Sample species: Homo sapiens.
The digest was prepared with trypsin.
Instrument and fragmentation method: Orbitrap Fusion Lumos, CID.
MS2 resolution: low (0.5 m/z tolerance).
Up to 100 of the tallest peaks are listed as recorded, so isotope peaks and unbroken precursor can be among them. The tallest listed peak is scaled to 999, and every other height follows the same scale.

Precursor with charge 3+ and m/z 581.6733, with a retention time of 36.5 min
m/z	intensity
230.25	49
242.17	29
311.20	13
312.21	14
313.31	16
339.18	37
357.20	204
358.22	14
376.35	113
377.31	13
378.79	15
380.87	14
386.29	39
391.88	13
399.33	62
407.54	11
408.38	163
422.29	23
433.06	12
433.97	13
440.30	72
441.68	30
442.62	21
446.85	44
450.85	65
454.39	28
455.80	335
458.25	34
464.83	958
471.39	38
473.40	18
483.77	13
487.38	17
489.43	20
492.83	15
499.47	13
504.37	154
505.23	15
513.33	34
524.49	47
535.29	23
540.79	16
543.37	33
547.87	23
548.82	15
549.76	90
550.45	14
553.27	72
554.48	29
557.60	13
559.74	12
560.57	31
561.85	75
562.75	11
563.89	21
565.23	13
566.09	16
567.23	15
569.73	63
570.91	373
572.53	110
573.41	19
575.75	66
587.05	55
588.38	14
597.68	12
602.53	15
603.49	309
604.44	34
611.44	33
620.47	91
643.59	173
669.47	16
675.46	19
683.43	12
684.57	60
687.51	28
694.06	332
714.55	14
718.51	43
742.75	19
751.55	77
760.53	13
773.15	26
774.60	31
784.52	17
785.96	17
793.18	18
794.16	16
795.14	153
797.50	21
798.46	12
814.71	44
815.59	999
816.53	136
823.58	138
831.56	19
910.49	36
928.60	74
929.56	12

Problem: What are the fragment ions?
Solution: 376.35 (y1 +K(tmt)), 504.37 (y2 +Q), 718.51 (y4 +IT), 815.59 (y5 +P), 408.38 (y5^2), 611.44 (b4), 928.60 (b6 +MW), 464.83 (b6^2), 620.47 (b9^2 +PIT), 440.30 (b2-NH3), 455.80 (b6-H2O^2), 377.31 (y1 isotope), 505.23 (y2 isotope), 816.53 (y5 isotope), 929.56 (b6 isotope)

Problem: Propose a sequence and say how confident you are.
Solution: (tmt)-NLGPMWPITQK(tmt) (prob. 99%)